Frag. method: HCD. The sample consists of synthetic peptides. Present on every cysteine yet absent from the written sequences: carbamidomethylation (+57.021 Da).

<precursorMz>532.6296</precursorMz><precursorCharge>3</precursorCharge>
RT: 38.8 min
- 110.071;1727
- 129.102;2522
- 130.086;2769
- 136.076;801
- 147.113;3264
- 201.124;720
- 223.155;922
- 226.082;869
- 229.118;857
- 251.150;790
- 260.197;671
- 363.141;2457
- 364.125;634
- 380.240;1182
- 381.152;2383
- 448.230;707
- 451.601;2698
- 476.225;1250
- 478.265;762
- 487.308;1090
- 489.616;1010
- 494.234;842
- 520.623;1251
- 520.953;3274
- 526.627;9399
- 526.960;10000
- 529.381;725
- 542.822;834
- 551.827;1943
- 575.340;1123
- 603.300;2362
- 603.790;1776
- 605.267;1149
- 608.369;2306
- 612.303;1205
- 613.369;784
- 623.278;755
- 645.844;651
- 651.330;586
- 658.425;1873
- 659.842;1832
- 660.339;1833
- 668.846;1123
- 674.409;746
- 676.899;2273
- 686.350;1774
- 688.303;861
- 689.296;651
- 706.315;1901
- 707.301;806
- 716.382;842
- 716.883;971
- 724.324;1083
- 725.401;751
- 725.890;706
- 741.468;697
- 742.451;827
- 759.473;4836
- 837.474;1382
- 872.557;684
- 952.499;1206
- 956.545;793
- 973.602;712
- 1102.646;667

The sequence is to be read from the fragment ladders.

Converting the precursor at m/z 532.6296 (3+) to neutral mass gives 1594.867 Da.

For the y series, read from the C-terminus and start from water plus a proton (19.018):
y1 147.113: +128.095 = K
y2 260.197: +113.084 = L/I
y4 529.381: +269.184 = a gap that may be L/I + R (this step gives no order)
y5 658.425: +129.044 = E
y6 759.473: +101.048 = T
y7 872.557: +113.084 = L/I
y8 973.602: +101.045 = T
y9 1102.646: +129.044 = E
Final y -> MH+: 493.23 = an open gap

b series, N-terminal end first, starting from the mass of a proton (1.007):
b ion 381.152: +380.145 = an open gap
b ion 494.234: +113.082 = L/I
b ion 623.278: +129.044 = E
b ion 724.324: +101.046 = T

Together the steps give [gap 380.145]LETLTE[gap 269.184]LK, with each open stretch written as its mass. L is written for L/I.

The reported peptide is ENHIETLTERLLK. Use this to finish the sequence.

- ENH: calculated 380.144, observed 380.145
- RL: calculated 269.185, observed 269.184
Calculated mass 1594.868 Da; observed 1594.867 Da.

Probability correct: 0.99
Labelled peaks:
- precursor-NH3+++, 526.960
- precursor-H2O+++, 526.627
- y6, 759.473
- y1, 147.113
- y1-NH3, 130.086
- y11+++, 451.601
- y1-H2O, 129.102
- b3-H2O, 363.141
- b3, 381.152
- b10-H2O++, 603.300
- y10++, 608.369
- y11++, 676.899
- y9++, 551.827
- b6-H2O, 706.315
- y5, 658.425
- b11-NH3++, 660.339
- b11-H2O++, 659.842
- b10-NH3++, 603.790
- immonium H, 110.071
- b4-H2O, 476.225
- b10++, 612.303
- y6++, 380.240
- b5-H2O, 605.267
- b11++, 668.846
- y8++, 487.308
- b6, 724.324
- y12+++, 489.616
- b12-H2O++ iso1, 716.883
- int(HI-CO), 223.155
- b2-H2O, 226.082
- b12-H2O++, 716.382
- b4, 494.234
- y9-H2O++, 542.822
- y6-NH3, 742.451
- b6-NH3, 707.301
- int(HI), 251.150
- b5, 623.278
- y4, 529.381
- y8, 973.602
- y6-H2O, 741.468
- y7, 872.557
- y2, 260.197
- y9, 1102.646
- b3-NH3, 364.125